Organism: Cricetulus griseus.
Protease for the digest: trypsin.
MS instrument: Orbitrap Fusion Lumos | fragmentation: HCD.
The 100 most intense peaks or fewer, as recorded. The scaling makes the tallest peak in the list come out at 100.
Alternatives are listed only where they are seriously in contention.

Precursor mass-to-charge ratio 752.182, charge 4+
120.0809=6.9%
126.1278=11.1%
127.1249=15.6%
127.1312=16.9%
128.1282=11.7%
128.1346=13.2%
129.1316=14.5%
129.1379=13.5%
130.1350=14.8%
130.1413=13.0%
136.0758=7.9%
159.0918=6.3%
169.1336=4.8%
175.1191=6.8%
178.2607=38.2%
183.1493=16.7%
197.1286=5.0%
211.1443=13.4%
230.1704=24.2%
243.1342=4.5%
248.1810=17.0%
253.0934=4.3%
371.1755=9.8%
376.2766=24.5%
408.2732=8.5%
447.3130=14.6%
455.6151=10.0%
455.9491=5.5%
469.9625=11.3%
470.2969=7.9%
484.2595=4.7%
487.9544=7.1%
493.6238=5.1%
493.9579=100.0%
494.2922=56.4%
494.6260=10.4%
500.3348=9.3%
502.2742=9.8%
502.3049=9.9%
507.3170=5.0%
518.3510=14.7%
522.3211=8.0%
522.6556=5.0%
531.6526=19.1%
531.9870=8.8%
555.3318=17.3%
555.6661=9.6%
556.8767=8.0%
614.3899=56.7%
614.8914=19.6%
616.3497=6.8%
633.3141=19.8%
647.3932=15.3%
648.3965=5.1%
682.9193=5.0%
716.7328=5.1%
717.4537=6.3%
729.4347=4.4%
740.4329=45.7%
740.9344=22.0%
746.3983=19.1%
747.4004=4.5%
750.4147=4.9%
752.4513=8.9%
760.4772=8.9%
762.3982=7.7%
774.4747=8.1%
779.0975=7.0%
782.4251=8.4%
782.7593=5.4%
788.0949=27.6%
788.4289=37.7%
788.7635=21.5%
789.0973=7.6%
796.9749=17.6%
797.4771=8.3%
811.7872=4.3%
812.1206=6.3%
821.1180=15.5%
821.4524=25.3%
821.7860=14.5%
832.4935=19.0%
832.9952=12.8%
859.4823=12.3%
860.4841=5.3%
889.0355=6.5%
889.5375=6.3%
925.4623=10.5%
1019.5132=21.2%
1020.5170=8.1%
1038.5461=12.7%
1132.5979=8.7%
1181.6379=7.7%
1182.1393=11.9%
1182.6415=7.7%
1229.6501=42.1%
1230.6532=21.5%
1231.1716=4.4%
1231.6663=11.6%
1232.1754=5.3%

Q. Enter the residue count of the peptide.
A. 22 residues in total.

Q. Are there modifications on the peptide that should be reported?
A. Yes: a TMT 6/10/11-plex tag on the N-terminus, a TMT 6/10/11-plex tag on K2 and carbamidomethylation on C15.

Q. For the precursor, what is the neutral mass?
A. 3004.699 Da; that is (m/z − 1.00728) times 4.

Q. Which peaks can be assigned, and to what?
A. [(175.1191, "y1"), (502.2742, "y4"), (633.3141, "y5"), (746.3983, "y6"), (859.4823, "y7"), (1019.5132, "y8"), (1132.5979, "y9"), (1229.6501, "y10"), (408.2732, "b3^2+"), (500.3348, "b5^2+"), (556.8767, "b6^2+"), (614.3899, "b7^2+"), (682.9193, "b8^2+"), (455.6151, "b8^3+"), (740.4329, "b9^2+"), (493.9579, "b9^3+"), (796.9749, "b10^2+"), (531.6526, "b10^3+"), (832.4935, "b11^2+"), (555.3318, "b11^3+"), (889.0355, "b12^2+"), (484.2595, "y4-H2O"), (183.1493, "internal-LP-CO"), (211.1443, "internal-LP"), (253.0934, "internal-DH"), (371.1755, "internal-PLC(cam)"), (230.1704, "intact tag"), (126.1278, "reporter"), (127.1249, "reporter"), (127.1312, "reporter"), (128.1282, "reporter"), (128.1346, "reporter"), (129.1316, "reporter"), (129.1379, "reporter"), (130.1350, "reporter"), (130.1413, "reporter"), (455.9491, "b8^3+ isotope"), (494.2922, "b9^3+ isotope"), (494.6260, "b9^3+ 2nd isotope"), (531.9870, "b10^3+ isotope"), (555.6661, "b11^3+ isotope"), (614.8914, "b7^2+ isotope"), (740.9344, "b9^2+ isotope"), (747.4004, "y6 isotope"), (797.4771, "b10^2+ isotope"), (832.9952, "b11^2+ isotope"), (860.4841, "y7 isotope"), (889.5375, "b12^2+ isotope"), (1020.5170, "y8 isotope"), (1230.6532, "y10 isotope"), (1231.6663, "y10 2nd isotope")]

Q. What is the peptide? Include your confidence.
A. (tmt)-LK(tmt)DALLDHDLALPLC(cam)LLMAQQR 99%